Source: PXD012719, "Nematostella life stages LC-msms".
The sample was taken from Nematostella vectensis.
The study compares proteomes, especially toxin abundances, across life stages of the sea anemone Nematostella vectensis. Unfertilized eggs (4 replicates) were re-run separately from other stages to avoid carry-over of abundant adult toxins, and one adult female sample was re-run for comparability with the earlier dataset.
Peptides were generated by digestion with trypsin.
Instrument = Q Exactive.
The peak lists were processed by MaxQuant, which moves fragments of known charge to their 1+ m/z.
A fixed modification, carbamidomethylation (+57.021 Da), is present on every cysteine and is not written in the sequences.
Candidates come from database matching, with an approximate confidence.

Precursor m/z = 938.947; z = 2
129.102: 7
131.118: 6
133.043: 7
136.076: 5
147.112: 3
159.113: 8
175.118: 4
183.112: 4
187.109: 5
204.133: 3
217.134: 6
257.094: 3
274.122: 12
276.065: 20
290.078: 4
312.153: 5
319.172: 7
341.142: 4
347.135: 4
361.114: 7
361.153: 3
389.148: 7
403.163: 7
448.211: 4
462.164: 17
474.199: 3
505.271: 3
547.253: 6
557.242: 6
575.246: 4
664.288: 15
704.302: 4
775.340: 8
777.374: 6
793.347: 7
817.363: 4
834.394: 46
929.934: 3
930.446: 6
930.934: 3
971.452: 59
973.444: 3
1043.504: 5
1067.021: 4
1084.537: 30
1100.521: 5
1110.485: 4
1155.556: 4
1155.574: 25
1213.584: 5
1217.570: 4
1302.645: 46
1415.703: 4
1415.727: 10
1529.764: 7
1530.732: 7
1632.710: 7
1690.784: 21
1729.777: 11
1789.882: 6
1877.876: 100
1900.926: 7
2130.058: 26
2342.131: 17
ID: SVCDIFALHGISEESGR
Certainty: 0.99
Molecular formula: C79H125N23O28S
Theoretical neutral mass: 1875.8785 Da
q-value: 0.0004
Species: Nematostella vectensis
Annotation: 175.118 is y(1), 319.172 is y(3), 448.211 is y(4), 664.288 is y(6), 777.374 is y(7), 834.394 is y(8), 971.452 is y(9), 1084.537 is y(10), 1155.574 is y(11), 1302.645 is y(12), 1415.727 is y(13), 1530.732 is y(14), 1690.784 is y(15), 187.109 is b(2), 347.135 is b(3), 462.164 is b(4), 575.246 is b(5), 793.347 is b(7), 1043.504 is b(9), 1100.521 is b(10), 817.363 is y(8)-NH3, 557.242 is b(5)-H2O, 704.302 is b(6)-H2O, 775.340 is b(7)-H2O, 159.113 is a(2), 547.253 is a(5), 929.934 is parent-H2O++, 276.065 is internal CD, 389.148 is internal CDI, 133.043 is imm C(cam)